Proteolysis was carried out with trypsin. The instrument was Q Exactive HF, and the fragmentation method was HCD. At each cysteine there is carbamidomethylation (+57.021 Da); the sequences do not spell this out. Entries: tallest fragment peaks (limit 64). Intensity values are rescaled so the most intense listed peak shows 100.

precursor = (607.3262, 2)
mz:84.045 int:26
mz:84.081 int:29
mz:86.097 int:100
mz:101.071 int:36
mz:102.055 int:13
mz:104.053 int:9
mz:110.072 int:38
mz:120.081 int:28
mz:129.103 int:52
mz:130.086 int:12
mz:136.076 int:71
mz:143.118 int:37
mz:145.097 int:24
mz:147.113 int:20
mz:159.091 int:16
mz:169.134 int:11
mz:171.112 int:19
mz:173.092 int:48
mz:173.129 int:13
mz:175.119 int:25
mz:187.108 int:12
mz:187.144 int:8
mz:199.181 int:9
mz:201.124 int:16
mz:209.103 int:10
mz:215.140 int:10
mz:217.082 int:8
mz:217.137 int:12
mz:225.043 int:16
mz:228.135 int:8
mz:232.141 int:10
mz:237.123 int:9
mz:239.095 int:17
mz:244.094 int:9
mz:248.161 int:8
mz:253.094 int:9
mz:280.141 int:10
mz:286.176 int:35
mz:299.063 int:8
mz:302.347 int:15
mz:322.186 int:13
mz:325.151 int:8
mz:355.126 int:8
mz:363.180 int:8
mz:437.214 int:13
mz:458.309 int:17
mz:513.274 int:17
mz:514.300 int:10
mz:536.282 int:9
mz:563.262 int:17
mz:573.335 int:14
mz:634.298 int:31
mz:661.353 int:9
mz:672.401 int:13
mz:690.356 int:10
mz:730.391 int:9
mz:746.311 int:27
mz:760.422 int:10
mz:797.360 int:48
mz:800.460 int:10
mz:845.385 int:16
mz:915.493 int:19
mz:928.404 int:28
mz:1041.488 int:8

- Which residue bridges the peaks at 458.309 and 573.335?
  The residue mass of aspartate (D) is 115.027, which matches the gap of 115.026.

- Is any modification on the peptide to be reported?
  No, nothing to report.

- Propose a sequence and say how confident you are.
  1) AVQDQVDGLLR (90%)

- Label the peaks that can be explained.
  y_1 +R 175.119
y_4 +GLL 458.309
y_5 +D 573.335
y_6 +V 672.401
y_7 +Q 800.460
y_8 +D 915.493
b_2 +AV 171.112
y_9-H2O 2+ 513.274
a_2 143.118
imm Q-NH3 84.045
imm L/I 86.097
imm Q 101.071
Likely interfering peptide: TALMYAAEMGR, charge 2, m/z 607.29; its peaks: b_2 173.092, y_2 232.141, b_3 286.176, y_3 363.180, y_5 563.262, y_6 634.298, y_7 797.360, y_8 928.404, y_9 1041.488